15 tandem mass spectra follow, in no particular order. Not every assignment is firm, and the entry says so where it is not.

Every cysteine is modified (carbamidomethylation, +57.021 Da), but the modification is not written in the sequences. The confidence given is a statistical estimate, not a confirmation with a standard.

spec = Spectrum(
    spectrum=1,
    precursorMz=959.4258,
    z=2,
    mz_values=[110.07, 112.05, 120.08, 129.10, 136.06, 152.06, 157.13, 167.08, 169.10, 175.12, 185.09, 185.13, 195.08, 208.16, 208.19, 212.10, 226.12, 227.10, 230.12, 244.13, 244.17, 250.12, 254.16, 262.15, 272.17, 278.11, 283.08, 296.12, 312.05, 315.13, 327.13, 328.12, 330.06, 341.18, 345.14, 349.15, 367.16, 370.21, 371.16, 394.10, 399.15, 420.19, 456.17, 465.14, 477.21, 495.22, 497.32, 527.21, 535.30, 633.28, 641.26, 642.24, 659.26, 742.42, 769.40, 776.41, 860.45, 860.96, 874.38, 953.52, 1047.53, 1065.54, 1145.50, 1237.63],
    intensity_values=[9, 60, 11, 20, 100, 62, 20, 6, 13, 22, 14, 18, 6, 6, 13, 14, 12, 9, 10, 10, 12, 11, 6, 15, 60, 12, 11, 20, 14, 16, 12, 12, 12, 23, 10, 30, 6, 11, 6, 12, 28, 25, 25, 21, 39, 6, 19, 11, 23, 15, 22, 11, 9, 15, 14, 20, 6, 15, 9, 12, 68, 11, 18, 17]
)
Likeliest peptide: QTDAGADIPSSPGSPPS(+79.97)PR with an M+1 precursor (0.90)
Explained intensity: 35%
From protein: glucokinase (NCU00575, Q7SF75)
Taxon: Neurospora crassa
Peak identities: 1047.53 y11-98, 272.17 y2, 399.15 b4-17, 456.17 b5-17, 535.30 y5-98, 175.12 y1, 641.26 b7-18, 776.41 y8-98, 1145.50 y11, 315.13 DAGA internal, 633.28 y5, 212.10 b2-18, 328.12 b3-17, 327.13 b3-18, 527.21 b6-17, 642.24 b7-17, 345.14 b3, 230.12 b2, 874.38 y8, 659.26 b7, 254.16 y2-18

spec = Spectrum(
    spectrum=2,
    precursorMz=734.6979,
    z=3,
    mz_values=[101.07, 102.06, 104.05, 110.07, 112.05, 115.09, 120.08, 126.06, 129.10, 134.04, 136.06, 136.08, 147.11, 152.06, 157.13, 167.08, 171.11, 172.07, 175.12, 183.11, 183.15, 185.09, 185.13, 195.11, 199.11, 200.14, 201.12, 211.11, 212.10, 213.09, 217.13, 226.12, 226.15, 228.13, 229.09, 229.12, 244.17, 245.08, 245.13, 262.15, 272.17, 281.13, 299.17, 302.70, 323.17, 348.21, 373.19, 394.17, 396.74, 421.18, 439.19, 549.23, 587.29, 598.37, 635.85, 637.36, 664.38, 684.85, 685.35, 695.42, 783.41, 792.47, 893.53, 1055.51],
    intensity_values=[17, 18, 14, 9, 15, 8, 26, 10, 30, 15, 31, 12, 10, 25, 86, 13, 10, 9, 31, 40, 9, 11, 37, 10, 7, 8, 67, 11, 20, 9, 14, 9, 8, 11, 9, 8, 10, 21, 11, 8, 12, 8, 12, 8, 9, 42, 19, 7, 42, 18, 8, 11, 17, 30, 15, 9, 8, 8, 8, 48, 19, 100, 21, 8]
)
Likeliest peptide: AISSPNAQS(+79.97)PFQTPPPTRPK with an M+1 precursor (0.60); alternatively AISS(+79.97)PNAQSPFQTPPPTRPK with an M+1 precursor (0.25); alternatively something unlisted (0.15)
From protein: non-specific serine/threonine protein kinase (stk-38, Q7SBC1)
Taxon: Neurospora crassa
Peak identities for the leading candidate: 792.47 y7, 157.13 a2, 695.42 y6, 396.74 y7^2, 348.21 y6^2, 185.13 b2, 129.10 y1-18, 598.37 y5, 120.08 immonium F, 893.53 y8, 373.19 PFQ internal, 101.07 immonium Q, 147.11 y1, 244.17 y2, 226.15 y2-18

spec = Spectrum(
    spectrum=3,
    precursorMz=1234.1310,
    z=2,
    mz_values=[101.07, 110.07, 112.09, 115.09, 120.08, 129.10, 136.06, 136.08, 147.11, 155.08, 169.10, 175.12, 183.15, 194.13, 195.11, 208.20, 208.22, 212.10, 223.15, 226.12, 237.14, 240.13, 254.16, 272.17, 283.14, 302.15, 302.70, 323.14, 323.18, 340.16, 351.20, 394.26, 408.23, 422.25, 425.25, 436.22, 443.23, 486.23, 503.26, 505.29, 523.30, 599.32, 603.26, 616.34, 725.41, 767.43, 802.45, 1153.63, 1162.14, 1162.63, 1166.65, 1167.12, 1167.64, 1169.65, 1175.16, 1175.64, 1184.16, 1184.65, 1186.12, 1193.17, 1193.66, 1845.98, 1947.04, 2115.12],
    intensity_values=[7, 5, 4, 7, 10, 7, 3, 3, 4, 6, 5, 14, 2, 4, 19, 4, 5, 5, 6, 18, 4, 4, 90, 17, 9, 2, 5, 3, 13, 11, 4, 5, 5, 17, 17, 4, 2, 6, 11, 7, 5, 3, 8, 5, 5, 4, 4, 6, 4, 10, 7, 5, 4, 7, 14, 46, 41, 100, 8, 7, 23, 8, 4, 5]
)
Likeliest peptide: RPS(+79.97)VTPISQQSAFAISVLPSSGR with an M+2 precursor (0.40); alternatively RPS(+79.97)VTPISQ(+0.98)QSAFAISVLPSSGR with an M+1 precursor (0.25); alternatively RPS(+79.97)VTPISQQ(+0.98)SAFAISVLPSSGR with an M+1 precursor (0.20)
From protein: Zn(2)-C6 fungal-type domain-containing protein (NCU04671, Q1K6F3)
Taxon: Neurospora crassa
Peak identities for the leading candidate: 254.16 b2, 422.25 b4-98, 175.12 y1, 323.18 b3-98, 503.26 y5, 120.08 immonium F, 603.26 b5-18, 101.07 immonium Q, 486.23 y5-17, 616.34 y6, 523.30 b5-98, 237.14 b2-17, 802.45 y8, 112.09 immonium R-17, 302.15 y3-17

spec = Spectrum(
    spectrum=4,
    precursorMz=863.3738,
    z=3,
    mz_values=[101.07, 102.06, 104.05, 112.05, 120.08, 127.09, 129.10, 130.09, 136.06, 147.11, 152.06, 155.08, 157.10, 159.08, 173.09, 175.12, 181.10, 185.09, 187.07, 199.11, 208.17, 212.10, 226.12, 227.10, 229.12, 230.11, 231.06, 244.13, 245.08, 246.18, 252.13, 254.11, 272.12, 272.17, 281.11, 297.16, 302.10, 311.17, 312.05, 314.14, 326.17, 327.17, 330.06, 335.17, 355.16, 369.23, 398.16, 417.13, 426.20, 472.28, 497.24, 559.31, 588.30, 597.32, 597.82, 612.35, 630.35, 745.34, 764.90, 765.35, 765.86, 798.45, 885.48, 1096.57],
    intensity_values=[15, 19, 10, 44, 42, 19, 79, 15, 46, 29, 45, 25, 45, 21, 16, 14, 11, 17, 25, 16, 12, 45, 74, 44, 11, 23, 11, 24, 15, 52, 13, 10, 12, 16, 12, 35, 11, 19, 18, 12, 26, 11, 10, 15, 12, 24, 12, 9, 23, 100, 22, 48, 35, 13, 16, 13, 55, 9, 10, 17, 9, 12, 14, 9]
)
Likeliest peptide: GVSAPSSTTGVDADDDESS(+79.97)VASPEVK with an M+1 precursor (0.50); alternatively GVSAPSSTTGVDADDDES(+79.97)SVASPEVK with an M+1 precursor (0.40); alternatively something unlisted (0.10)
From protein: Uncharacterized protein (NCU03083, Q7SDS7)
Taxon: Neurospora crassa
Peak identities for the leading candidate: 472.28 y4, 129.10 a2, 226.12 b3-18, 630.35 y6, 246.18 y2, 559.31 y5, 157.10 b2, 297.16 b4-18, 147.11 y1, 326.17 PEV internal, 244.13 b3, 102.06 immonium E, 130.09 y1-17, 272.12 PSS internal, 314.14 SPE internal, 302.10 DAD internal, 254.11 PSS-18 internal, 417.13 DADD internal

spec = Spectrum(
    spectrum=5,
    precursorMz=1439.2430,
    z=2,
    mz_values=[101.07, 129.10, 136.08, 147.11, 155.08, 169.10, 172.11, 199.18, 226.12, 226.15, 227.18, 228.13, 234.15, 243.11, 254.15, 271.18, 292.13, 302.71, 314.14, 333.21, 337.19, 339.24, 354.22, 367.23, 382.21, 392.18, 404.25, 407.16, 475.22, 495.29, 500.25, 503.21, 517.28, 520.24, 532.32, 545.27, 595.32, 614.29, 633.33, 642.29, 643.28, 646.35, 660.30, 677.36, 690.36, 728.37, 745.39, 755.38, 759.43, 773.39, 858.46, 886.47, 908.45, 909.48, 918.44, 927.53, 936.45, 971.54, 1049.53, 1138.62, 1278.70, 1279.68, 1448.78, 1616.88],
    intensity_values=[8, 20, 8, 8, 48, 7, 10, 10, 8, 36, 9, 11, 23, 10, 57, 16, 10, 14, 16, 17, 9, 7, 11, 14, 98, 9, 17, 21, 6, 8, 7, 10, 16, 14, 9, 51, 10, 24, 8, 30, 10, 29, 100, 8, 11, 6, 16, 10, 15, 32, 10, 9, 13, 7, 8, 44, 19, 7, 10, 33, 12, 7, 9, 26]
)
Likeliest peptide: LLPGVQYDIYPAGIAS(+79.97)PNPALNQAVSK with an M+1 precursor (0.98)
Explained intensity: 59%
From protein: MIF4G domain-containing protein (NCU07868, U9WGE0)
Taxon: Neurospora crassa
Peak identities: 660.30 PGVQYD internal, 382.21 PGVQ internal, 254.15 PGV internal, 545.27 PGVQY internal, 927.53 y9, 1138.62 y11, 646.35 y6, 1616.88 y17-98, 234.15 y2, 407.16 QYD internal, 129.10 y1-18, 404.25 y4, 333.21 y3, 314.14 NQA internal, 759.43 y7, 367.23 LPGV internal, 520.24 QYDI internal, 199.18 a2, 595.32 PALNQA internal, 886.47 b8, 532.32 y5, 392.18 YDI internal, 227.18 b2, 1448.78 y15-98, 147.11 y1, 226.12 PAG internal, 101.07 immonium Q, 136.08 immonium Y

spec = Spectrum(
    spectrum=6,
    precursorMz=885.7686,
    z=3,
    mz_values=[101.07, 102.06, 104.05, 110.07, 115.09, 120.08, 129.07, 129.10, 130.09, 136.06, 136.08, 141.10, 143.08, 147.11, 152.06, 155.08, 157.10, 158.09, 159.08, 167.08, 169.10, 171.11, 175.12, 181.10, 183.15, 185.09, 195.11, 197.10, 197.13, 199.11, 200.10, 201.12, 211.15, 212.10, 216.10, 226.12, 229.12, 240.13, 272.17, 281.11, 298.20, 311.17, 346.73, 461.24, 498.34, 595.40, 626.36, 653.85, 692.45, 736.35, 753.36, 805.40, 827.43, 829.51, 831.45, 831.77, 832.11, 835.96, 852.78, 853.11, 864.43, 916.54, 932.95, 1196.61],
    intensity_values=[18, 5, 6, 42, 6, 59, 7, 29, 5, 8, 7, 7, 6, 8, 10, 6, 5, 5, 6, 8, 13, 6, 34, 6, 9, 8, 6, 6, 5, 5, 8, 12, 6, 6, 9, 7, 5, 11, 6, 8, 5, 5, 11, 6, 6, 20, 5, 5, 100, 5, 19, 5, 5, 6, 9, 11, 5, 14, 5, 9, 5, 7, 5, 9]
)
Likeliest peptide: DANGGRIS(+79.97)PTLAQQTM(+15.99)SHPPPLLR with an M+2 precursor (0.75); alternatively DANGGRISPT(+79.97)LAQQTM(+15.99)SHPPPLLR with an M+2 precursor (0.05); alternatively something unlisted (0.20)
From protein: WD repeat protein (NCU06039, Q7S4E6)
Taxon: Neurospora crassa
Peak identities for the leading candidate: 692.45 y6, 110.07 immonium H, 175.12 y1, 595.40 y5, 753.36 b8-98, 101.07 immonium Q, 346.73 y6^2, 916.54 y8, 498.34 y4, 829.51 y7, 159.08 a2, 104.05 immonium M, 298.20 y5^2, 736.35 b14-18^2, 158.09 y1-17

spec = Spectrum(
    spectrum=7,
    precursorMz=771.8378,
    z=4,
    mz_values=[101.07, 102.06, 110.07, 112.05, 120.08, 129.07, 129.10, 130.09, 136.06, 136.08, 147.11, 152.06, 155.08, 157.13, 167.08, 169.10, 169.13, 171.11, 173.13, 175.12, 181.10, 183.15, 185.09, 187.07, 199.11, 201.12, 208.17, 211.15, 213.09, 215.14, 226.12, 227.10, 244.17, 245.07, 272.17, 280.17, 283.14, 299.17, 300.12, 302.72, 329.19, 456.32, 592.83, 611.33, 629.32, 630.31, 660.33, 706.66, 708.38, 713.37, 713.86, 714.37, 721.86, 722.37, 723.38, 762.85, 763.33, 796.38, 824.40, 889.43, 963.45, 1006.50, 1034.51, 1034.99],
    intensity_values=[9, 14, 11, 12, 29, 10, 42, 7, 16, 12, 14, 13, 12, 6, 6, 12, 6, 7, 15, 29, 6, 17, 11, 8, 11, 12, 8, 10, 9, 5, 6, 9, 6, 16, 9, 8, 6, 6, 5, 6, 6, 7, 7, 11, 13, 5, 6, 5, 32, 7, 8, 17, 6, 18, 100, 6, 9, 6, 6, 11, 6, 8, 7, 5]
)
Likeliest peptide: AGEDEDTTVPDDASIRSHT(+79.97)PLTDSTASSK with an M+1 precursor (0.20); alternatively AGEDEDTTVPDDAS(+79.97)IRSHTPLTDSTASSK with an M+1 precursor (0.05); alternatively AGEDEDTTVPDDASIRS(+79.97)HTPLTDSTASSK with an M+1 precursor (0.05); alternatively something unlisted (0.70)
Peak identities for the leading candidate: 129.10 y1-18, 147.11 y1, 102.06 immonium E, 110.07 immonium H, 129.07 b2, 101.07 a2, 763.33 b21^3, 1006.50 y10, 130.09 y1-17, 1034.51 y20-98^2, 796.38 y8

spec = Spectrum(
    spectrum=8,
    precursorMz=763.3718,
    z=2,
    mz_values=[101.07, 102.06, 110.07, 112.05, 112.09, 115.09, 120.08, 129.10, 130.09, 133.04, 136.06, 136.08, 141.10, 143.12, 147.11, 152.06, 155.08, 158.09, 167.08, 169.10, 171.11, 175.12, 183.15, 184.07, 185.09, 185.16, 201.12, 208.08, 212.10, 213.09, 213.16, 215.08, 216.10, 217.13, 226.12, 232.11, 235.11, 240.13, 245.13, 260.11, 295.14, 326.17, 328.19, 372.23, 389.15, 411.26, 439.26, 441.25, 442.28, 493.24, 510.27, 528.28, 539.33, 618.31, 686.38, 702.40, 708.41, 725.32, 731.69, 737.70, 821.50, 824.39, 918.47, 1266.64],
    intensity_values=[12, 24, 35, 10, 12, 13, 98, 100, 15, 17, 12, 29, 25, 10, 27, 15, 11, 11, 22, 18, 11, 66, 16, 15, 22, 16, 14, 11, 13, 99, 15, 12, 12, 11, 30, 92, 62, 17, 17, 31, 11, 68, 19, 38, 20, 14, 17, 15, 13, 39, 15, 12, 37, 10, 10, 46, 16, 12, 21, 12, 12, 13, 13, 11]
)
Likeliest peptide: DFPDLLVVSS(+79.97)PQK with an M+1 precursor (0.60); alternatively DFPDLLVVS(+79.97)SPQK with an M+1 precursor (0.05); alternatively something unlisted (0.35)
Peak identities for the leading candidate: 129.10 y1-18, 120.08 immonium F, 235.11 a2, 372.23 y3, 147.11 y1, 130.09 y1-17, 441.25 y4-98, 824.39 y7, 528.28 y5-98, 101.07 immonium Q, 725.32 y6

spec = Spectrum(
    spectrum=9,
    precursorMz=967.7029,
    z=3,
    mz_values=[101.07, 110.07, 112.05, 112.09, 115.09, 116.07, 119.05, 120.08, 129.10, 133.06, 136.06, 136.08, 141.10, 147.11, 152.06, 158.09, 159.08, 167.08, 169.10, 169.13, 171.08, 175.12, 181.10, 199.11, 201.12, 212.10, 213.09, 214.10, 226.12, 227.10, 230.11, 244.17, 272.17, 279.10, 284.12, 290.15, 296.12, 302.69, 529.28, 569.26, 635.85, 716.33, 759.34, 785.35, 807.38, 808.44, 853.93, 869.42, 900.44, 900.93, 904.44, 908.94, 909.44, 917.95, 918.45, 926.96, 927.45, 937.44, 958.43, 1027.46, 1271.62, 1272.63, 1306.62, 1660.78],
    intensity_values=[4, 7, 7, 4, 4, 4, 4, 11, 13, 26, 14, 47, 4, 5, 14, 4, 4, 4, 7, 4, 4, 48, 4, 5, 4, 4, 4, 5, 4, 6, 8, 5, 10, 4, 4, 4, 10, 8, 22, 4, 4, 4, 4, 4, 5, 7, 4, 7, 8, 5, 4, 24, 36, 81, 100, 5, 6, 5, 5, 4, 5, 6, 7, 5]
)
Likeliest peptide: FPEGGVESSGNGGAGNS(+79.97)FGDAGNDDDLYN with an M+2 precursor (0.45); alternatively FPEGGVES(+79.97)SGNGGAGNSFGDAGNDDDLYN with an M+2 precursor (0.05); alternatively something unlisted (0.50)
Peak identities for the leading candidate: 136.08 immonium Y, 133.06 y1, 120.08 immonium F, 296.12 y2, 279.10 y2-17, 716.33 b7, 785.35 b8-18

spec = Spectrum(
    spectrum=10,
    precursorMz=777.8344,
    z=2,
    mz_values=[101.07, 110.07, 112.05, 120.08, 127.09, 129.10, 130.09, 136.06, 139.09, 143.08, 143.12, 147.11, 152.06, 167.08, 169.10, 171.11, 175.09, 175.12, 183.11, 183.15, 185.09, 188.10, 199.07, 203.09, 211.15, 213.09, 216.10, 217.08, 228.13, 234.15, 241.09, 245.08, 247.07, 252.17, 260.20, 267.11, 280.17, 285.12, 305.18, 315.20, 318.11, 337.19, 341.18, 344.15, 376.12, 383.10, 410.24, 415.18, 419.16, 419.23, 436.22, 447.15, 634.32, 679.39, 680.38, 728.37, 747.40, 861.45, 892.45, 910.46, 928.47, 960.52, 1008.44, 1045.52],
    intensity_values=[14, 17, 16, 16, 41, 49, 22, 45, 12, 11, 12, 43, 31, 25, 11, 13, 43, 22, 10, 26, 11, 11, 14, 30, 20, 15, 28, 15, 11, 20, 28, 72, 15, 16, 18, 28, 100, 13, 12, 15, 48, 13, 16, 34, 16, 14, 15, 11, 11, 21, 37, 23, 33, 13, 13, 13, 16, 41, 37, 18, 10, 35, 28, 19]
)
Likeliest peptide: AMDEVPDLNSS(+79.97)PAK with an M+1 precursor (0.55); alternatively AMDEVPDLNS(+79.97)SPAK with an M+1 precursor (0.15); alternatively something unlisted (0.30)
Peak identities for the leading candidate: 129.10 y1-18, 318.11 b3, 147.11 y1, 175.09 a2, 203.09 b2, 1008.44 y9, 447.15 b4, 130.09 y1-17, 910.46 y9-98, 315.20 y3, 419.16 a4

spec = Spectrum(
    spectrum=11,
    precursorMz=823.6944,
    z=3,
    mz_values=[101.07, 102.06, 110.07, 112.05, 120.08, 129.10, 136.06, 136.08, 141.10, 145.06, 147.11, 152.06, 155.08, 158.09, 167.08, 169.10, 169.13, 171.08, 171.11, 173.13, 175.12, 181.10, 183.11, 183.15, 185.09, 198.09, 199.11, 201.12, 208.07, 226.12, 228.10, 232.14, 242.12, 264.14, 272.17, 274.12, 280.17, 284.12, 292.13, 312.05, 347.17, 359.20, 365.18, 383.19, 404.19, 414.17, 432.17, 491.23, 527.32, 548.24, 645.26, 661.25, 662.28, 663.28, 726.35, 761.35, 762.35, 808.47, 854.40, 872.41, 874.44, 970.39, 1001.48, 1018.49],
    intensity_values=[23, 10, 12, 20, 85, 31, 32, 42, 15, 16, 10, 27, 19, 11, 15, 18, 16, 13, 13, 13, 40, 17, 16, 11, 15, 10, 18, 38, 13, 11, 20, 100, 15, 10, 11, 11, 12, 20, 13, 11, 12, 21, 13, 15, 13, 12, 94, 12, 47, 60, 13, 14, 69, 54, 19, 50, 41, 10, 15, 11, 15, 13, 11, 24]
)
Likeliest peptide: TPTT(+79.97)PTYQFSGSTGSLVNGSGDGR with an M+2 precursor (0.50); alternatively TPT(+79.97)TPTYQFSGSTGSLVNGSGDGR with an M+2 precursor (0.20); alternatively T(+79.97)PTTPTYQFSGSTGSLVNGSGDGR with an M+2 precursor (0.15); alternatively something unlisted (0.15)
From protein: Kinesin-like protein KIP2 (NCU02626, Q7SDI4)
Taxon: Neurospora crassa
Peak identities for the leading candidate: 232.14 y2, 120.08 immonium F, 662.28 y7, 548.24 y6, 761.35 y8, 136.08 immonium Y, 175.12 y1, 201.12 SL internal, 1018.49 y11, 101.07 immonium Q, 199.11 b2, 181.10 b2-18, 145.06 SG internal, 183.11 SL-18 internal, 383.19 b4-98, 874.44 y9, 292.13 YQ internal, 171.11 a2, 404.19 y4, 173.13 SL-28 internal, 645.26 y7-17, 970.39 b8, 347.17 y3, 491.23 y5, 158.09 y1-17, 872.41 b8-98, 264.14 YQ-28 internal

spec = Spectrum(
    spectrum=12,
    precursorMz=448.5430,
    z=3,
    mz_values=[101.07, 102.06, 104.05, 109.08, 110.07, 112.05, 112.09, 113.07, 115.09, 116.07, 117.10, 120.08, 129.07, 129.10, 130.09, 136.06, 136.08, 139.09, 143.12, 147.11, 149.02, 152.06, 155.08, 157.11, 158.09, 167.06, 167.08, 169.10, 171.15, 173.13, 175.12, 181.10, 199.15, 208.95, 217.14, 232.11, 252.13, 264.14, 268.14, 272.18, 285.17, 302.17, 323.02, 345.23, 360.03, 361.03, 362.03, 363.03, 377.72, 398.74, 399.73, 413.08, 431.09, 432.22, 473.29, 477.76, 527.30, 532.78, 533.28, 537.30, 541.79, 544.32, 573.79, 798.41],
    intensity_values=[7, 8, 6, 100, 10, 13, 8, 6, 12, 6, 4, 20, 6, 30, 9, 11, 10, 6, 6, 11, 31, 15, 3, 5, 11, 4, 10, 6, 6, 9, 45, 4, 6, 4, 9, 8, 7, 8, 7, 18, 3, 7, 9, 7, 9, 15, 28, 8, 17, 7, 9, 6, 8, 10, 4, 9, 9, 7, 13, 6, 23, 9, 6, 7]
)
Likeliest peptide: TS(+79.97)PYQAAAQAVR with an M+1 precursor (0.40); alternatively TSPY(+79.97)QAAAQAVR with an M+1 precursor (0.10); alternatively something unlisted (0.50)
Peak identities for the leading candidate: 175.12 y1, 158.09 y1-17, 136.08 immonium Y, 544.32 y5, 527.30 y5-17, 112.09 immonium R-17, 101.07 immonium Q, 345.23 y3, 157.11 y1-18, 473.29 y4

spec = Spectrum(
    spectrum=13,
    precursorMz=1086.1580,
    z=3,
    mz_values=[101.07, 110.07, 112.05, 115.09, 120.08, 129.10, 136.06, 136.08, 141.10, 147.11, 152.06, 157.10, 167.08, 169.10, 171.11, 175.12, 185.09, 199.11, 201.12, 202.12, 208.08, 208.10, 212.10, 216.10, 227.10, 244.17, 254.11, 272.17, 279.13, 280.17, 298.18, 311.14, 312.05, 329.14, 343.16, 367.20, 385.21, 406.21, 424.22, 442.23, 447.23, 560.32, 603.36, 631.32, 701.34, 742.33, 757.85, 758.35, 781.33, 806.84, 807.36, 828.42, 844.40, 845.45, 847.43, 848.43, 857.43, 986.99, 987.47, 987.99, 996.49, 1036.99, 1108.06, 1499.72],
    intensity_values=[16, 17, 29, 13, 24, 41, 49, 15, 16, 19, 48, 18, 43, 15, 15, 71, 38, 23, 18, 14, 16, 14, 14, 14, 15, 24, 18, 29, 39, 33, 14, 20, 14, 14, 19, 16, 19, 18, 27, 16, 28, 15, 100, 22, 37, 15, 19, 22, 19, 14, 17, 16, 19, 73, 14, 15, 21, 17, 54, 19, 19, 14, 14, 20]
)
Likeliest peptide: GSPSLSTSQPSSAISPLS(+79.97)PSGHTS(+79.97)PSTLSANR with an M+1 precursor (0.15); alternatively GSPSLSTSQPSSAISPLSPS(+79.97)GHTS(+79.97)PSTLSANR with an M+1 precursor (0.10); alternatively GSPSLSTSQPSSAIS(+79.97)PLSPSGHTS(+79.97)PSTLSANR with an M+1 precursor (0.05); alternatively GSPSLSTSQPSSAISPLSPSGHT(+79.97)S(+79.97)PSTLSANR with an M+1 precursor (0.05); alternatively something unlisted (0.65)
Peak identities for the leading candidate: 845.45 y8, 175.12 y1, 447.23 y4, 424.22 b5-18, 311.14 b4-18, 110.07 immonium H, 101.07 immonium Q, 442.23 b5, 828.42 y8-17, 560.32 y5, 329.14 b4

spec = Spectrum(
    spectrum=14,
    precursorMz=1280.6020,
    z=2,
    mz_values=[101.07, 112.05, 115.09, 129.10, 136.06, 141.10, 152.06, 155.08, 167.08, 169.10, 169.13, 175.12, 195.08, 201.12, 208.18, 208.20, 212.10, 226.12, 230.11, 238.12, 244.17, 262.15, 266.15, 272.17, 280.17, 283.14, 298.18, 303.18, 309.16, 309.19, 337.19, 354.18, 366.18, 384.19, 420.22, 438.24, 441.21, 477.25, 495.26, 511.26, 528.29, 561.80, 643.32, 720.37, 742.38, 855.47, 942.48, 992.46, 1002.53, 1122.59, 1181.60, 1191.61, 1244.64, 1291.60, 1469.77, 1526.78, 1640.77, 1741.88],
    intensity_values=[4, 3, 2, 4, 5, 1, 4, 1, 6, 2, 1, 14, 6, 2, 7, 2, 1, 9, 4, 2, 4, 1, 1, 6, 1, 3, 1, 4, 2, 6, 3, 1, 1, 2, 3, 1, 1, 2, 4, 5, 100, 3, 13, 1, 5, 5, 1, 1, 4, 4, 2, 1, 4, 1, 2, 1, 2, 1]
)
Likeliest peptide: AS(+79.97)PVTGPQTGGGPQGGQFLVDPQQR with an M+1 precursor (0.80); alternatively ASPVT(+79.97)GPQTGGGPQGGQFLVDPQQR with an M+1 precursor (0.15)
From protein: mRNA-capping enzyme subunit beta (NCU09449, Q7S0G4)
Taxon: Neurospora crassa
Peak identities for the leading candidate: 528.29 y4, 175.12 y1, 643.32 y5, 226.12 PQ internal, 742.38 y6, 855.47 y7, 511.26 y4-17, 1244.64 y11, 495.26 b6-98, 101.07 immonium Q, 1002.53 y8, 303.18 y2, 230.11 QT internal, 283.14 GPQ internal, 337.19 b4-98, 238.12 b3-98, 201.12 VT internal, 384.19 TGPQ internal, 1469.77 y13, 438.24 b5-98, 720.37 b8-98, 354.18 PQQ internal, 1741.88 y17, 212.10 GGP internal, 155.08 GP internal, 441.21 PQTGG internal, 298.18 PVT internal, 280.17 PVT-18 internal, 1526.78 y14

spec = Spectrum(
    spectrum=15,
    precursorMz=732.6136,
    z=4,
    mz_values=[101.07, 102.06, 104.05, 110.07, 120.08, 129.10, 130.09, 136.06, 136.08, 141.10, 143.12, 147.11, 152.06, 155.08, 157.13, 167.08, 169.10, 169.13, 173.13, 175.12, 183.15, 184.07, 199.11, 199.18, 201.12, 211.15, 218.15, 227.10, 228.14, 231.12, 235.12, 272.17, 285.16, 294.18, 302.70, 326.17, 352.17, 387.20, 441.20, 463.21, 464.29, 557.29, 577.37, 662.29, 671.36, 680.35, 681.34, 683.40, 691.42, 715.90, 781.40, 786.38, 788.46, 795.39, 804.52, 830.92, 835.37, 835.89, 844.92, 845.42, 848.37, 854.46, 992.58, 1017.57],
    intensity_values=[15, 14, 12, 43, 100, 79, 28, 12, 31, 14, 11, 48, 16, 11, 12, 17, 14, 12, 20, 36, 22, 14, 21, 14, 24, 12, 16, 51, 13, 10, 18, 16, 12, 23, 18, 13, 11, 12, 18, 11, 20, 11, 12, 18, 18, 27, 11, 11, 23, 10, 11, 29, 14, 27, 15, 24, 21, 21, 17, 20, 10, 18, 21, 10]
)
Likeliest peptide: DDGPVRPSSRGPTT(+79.97)PSVM(+15.99)STLNLGLFK with an M+2 precursor (0.40); alternatively DDGPVRPS(+79.97)SRGPTTPSVM(+15.99)STLNLGLFK with an M+2 precursor (0.15); alternatively DDGPVRPSSRGPT(+79.97)TPSVM(+15.99)STLNLGLFK with an M+2 precursor (0.15); alternatively DDGPVRPSS(+79.97)RGPTTPSVM(+15.99)STLNLGLFK with an M+2 precursor (0.15); alternatively something unlisted (0.15)
Peak identities for the leading candidate: 120.08 immonium F, 129.10 y1-18, 147.11 y1, 130.09 y1-17, 795.39 b16-98^2, 294.18 y2, 691.42 y6, 835.37 b16-18^2, 992.58 y9, 845.42 b17-98^2 M+1, 464.29 y4, 844.92 b17-98^2, 577.37 y5, 285.16 NLG internal, 104.05 immonium M

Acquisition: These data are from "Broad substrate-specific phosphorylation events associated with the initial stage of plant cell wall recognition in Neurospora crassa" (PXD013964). The specimen is from Neurospora crassa. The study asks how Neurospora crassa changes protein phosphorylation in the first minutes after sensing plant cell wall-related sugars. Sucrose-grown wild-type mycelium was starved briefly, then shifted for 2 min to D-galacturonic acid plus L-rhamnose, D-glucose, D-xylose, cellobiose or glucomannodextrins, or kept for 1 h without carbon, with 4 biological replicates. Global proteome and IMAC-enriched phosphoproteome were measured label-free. For digestion, trypsin was used. Spectra from Q Exactive.